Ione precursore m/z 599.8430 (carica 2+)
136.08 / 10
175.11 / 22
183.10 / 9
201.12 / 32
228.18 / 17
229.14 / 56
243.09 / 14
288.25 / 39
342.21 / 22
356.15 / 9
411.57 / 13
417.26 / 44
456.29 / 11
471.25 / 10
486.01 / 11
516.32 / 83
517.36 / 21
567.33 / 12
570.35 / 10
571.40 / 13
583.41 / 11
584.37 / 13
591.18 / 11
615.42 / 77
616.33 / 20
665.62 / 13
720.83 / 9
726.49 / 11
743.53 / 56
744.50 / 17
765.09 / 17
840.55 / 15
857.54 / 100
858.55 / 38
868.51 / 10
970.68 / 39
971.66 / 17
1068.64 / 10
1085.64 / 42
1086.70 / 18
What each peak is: 175.11 y1, 288.25 y2, 417.26 y3, 516.32 y4, 615.42 y5, 743.53 y6, 857.54 y7, 970.68 y8, 486.01 y8^2, 1085.64 y9, 229.14 b2, 342.21 b3, 456.29 b4, 584.37 b5, 726.49 y6-NH3, 840.55 y7-NH3, 1068.64 y9-NH3, 567.33 b5-NH3, 201.12 a2, 591.18 precursor-H2O^2, 517.36 y4+i, 616.33 y5+i, 744.50 y6+i, 858.55 y7+i, 971.66 y8+i, 1086.70 y9+i
Possible identities:
1. IDINQVVEIR | 99%
Formula: C52H91N15O17; Calculated monoisotopic mass: 1197.6717 Da; Protein: Iron-containing alcohol dehydrogenase (Ccel_0894, B8I8N3); Position in protein: 6-15; Protein's organism: Ruminiclostridium cellulolyticum; Observed mass: 1197.671 Da; Order not fixed by the main ion series: none

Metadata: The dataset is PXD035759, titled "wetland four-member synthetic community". Sample details: organism: Ruminiclostridium cellulolyticum + Desulfovibrio vulgaris + Methanospirillum hungatei + Methanosaeta concilii; strain: H10 + Hildenborough + JF-1 + GP6; material: cells (quad-culture cell pellet); medium: modified VM medium with 10 g/L cellulose. Cleaved with trypsin. Spectra were recorded on LTQ Orbitrap Elite using HCD fragmentation. Low-resolution MS/MS; allow 0.5 m/z on fragment masses.